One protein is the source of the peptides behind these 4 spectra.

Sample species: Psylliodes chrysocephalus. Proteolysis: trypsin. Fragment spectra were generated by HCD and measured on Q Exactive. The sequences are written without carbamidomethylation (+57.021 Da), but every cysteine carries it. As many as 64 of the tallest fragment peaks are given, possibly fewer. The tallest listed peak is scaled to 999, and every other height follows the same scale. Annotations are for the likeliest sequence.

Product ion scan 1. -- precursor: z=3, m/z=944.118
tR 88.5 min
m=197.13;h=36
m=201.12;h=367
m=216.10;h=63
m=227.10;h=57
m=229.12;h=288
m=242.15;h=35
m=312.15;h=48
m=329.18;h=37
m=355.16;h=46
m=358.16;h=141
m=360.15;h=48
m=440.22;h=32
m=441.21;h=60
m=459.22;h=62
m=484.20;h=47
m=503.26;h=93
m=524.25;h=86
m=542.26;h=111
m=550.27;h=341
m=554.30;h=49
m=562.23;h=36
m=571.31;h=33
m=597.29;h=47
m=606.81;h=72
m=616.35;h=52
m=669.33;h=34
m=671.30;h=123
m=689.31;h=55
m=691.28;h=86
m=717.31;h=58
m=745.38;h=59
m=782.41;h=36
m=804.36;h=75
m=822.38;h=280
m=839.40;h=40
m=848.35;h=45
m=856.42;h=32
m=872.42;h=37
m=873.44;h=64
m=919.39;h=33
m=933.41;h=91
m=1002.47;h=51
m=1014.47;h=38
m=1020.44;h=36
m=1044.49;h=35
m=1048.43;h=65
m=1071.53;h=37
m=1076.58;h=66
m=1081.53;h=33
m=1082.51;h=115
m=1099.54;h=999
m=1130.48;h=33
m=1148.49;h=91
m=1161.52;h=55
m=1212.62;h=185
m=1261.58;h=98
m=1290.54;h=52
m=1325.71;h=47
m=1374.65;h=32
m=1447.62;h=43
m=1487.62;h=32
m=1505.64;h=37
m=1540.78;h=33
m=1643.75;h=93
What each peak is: y4 = 503.26, y5 +L = 616.35, y6 +E = 745.38, y7 +Q = 873.44, y8 +E = 1002.47, y9 +P = 1099.54, y9++ = 550.27, y10 +I = 1212.62, y10++ = 606.81, y11 +I = 1325.71, y13 +SQ = 1540.78, b2 +DL = 229.12, b3 +E = 358.16, b6 +PDF = 717.31, b7 +M = 848.35, b8 +A = 919.39, b9 +E = 1048.43, b10 +L = 1161.52, b11 +E = 1290.54, b13 +SQ = 1505.64, y7-NH3 = 856.42, y9-H2O = 1081.53, y9-NH3 = 1082.51, b13-H2O = 1487.62, a2 = 201.12, a6 = 689.31, a9 = 1020.44, int(SQ) = 216.10, int(EP) = 227.10, int(QI) = 242.15, int(SQI) = 329.18, int(PEQ) = 355.16, int(PDF) = 360.15, int(PEQE) = 484.20, int(PDFMA) = 562.23, int(PEQEL) = 597.29, int(PDFMAE) = 691.28
Possible sequences: {"DLEPDFMAELESQIIPEQELNQNK": "99%"}

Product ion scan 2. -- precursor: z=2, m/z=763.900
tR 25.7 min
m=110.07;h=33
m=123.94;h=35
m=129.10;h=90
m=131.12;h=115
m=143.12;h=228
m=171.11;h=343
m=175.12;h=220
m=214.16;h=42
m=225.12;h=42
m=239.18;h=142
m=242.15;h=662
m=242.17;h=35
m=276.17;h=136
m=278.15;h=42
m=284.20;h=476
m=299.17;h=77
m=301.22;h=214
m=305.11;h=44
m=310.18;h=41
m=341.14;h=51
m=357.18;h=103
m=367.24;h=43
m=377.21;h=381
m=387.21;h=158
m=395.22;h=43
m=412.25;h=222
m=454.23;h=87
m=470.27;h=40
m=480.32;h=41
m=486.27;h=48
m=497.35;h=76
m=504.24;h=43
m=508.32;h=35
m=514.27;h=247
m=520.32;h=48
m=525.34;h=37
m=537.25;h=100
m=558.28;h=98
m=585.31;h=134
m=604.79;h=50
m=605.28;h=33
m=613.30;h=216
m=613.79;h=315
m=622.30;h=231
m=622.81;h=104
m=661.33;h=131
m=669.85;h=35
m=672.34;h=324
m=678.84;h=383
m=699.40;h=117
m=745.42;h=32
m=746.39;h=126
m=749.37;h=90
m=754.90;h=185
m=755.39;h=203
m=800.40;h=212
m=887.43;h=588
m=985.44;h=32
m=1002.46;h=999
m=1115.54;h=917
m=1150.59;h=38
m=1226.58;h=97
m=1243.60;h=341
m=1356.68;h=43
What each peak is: y1 +R = 175.12, y2 +T = 276.17, y3 +T = 377.21, y4 +H = 514.27, y5 +A = 585.31, y6 +S = 672.34, y7 +Q = 800.40, y8 +S = 887.43, y9 +D = 1002.46, y10 +L = 1115.54, y10++ = 558.28, y11 +Q = 1243.60, y11++ = 622.30, y12 +L = 1356.68, y12++ = 678.84, b2 +GL = 171.11, b3 +L = 284.20, b4 +Q = 412.25, b5 +L = 525.34, b11 = 1150.59, y9-NH3 = 985.44, y11-NH3 = 1226.58, y11-H2O++ = 613.30, y11-NH3++ = 613.79, y12-H2O++ = 669.85, b4-NH3 = 395.22, b5-NH3 = 508.32, a2 = 143.12, a5 = 497.35, parent-H2O++ = 754.90, parent-NH3++ = 755.39, int(LQ-CO) = 214.16, int(LQ) = 242.15, int(QLD) = 357.18, immonium H = 110.07
Possible sequences: {"GLLQLDSQSAHTTR": "99%"}

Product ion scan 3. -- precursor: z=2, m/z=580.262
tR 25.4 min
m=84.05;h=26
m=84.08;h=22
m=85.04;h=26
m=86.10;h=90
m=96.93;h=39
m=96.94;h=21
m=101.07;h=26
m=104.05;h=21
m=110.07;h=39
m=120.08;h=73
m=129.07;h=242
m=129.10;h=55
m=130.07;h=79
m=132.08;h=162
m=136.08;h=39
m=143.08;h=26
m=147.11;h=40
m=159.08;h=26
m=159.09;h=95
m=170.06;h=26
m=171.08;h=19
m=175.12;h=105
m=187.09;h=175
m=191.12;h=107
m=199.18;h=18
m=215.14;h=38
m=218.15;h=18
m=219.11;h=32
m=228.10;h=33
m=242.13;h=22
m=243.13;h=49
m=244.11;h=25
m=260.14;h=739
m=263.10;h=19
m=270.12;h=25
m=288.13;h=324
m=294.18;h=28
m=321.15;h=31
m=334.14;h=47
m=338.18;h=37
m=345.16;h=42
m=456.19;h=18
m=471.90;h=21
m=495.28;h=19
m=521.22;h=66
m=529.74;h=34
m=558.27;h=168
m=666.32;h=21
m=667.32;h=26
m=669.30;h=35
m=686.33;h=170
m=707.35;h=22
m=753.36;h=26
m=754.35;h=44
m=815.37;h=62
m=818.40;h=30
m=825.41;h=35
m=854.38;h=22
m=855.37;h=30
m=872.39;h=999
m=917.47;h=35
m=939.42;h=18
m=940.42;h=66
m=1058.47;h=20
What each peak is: y1 +R = 175.12, y2 +Y = 338.18, y4 +GY = 558.27, y5 +Q = 686.33, y6 +E = 815.37, y7 +G = 872.39, y8 +W = 1058.47, y8++ = 529.74, b2 +TW = 288.13, b3 +G = 345.16, y2-NH3 = 321.15, y5-NH3 = 669.30, y7-H2O = 854.38, y7-NH3 = 855.37, y8-NH3++ = 521.22, b2-H2O = 270.12, b4-H2O = 456.19, a2 = 260.14, int(WG) = 244.11, immonium E-H2O = 84.05, immonium Q = 101.07, immonium Y = 136.08, immonium W = 159.09
Possible sequences: {"TWGEQGYYR": "99%"}

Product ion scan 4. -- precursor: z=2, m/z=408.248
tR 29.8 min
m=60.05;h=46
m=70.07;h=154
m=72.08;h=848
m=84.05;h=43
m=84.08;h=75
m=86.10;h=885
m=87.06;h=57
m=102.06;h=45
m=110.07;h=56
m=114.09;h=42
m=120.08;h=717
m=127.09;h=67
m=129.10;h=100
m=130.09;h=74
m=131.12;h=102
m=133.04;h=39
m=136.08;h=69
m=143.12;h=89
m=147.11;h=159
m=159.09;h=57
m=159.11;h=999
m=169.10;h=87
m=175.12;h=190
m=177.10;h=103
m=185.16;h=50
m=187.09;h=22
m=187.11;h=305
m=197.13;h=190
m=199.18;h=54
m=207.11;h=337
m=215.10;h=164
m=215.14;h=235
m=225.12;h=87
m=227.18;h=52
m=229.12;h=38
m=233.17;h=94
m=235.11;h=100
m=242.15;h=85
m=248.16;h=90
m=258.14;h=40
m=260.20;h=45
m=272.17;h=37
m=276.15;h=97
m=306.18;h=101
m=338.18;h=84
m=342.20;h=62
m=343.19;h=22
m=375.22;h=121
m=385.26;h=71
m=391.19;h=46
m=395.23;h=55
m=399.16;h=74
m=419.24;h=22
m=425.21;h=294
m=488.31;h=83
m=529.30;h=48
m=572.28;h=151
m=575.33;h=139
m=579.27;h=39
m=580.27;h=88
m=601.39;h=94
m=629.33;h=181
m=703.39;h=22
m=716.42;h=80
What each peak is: y1 +K = 147.11, y2 +E = 276.15, y3 +V = 375.22, y4 +L = 488.31, y5 +L = 601.39, y6 +D = 716.42, b2 +VD = 215.10, y1-H2O = 129.10, y1-NH3 = 130.09, y2-H2O = 258.14, a2 = 187.11, int(DLL) = 342.20, immonium V = 72.08, immonium E-H2O = 84.05, immonium K-NH3 = 84.08, immonium L/I = 86.10, immonium E = 102.06
Possible sequences: {"VDLLVEK": "99%"}

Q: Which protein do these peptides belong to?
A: Cysteine proteinase (PSYICH_LOCUS10992, A0A9P0D6J4).

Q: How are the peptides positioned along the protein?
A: DLEPDFMAELESQIIPEQELNQNK (278-301), VDLLVEK (462-468), GLLQLDSQSAHTTR (525-538), TWGEQGYYR (911-919).

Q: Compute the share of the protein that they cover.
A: The sequence coverage is 54 of 939 residues, equal to 6%.